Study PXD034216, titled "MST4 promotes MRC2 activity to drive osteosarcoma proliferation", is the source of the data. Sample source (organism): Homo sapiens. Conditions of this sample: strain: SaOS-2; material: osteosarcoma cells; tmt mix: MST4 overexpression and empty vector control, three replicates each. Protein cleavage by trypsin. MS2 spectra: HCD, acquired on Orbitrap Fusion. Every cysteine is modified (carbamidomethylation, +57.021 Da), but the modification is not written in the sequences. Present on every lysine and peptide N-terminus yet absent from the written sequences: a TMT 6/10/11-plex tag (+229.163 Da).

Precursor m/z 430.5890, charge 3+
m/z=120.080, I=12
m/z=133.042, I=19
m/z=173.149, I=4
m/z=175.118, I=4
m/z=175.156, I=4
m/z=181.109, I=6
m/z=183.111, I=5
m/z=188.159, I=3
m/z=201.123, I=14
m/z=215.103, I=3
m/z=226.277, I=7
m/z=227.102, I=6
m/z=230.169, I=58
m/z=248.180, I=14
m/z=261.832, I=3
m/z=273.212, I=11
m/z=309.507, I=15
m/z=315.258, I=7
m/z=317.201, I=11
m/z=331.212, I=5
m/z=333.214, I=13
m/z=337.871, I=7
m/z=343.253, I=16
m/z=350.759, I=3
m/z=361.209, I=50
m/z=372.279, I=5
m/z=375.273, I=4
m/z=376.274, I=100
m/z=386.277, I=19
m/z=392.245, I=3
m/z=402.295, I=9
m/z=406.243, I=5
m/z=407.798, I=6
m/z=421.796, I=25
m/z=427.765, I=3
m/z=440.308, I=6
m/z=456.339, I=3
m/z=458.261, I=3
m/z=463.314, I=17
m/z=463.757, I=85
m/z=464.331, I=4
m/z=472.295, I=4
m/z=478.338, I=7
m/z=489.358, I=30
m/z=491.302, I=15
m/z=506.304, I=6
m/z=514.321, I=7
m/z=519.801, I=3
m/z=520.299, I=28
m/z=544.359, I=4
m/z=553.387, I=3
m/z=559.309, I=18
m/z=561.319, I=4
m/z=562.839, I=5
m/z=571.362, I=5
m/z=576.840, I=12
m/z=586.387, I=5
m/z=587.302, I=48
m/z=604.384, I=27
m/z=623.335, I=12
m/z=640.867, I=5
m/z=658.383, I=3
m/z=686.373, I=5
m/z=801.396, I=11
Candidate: MPEVDLK
Probability correct: 99%
Other contenders: none in contention
Molecular formula: C52[13C]8H102N10[15N]2O16S | Bond coverage: 6 of 6 | Source protein: Protein AHNAK2 (AHNAK2, Q8IVF2) | Position in protein: 2741-2747 | Neutral mass: 1288.745 Da
Fragment matches: 230.169: intact tag, 333.214: a1, 361.209: b1, 376.274: y1, 458.261: b2, 489.358: y2, 559.309: a3, 587.302: b3, 604.384: y3, 686.373: b4, 801.396: b5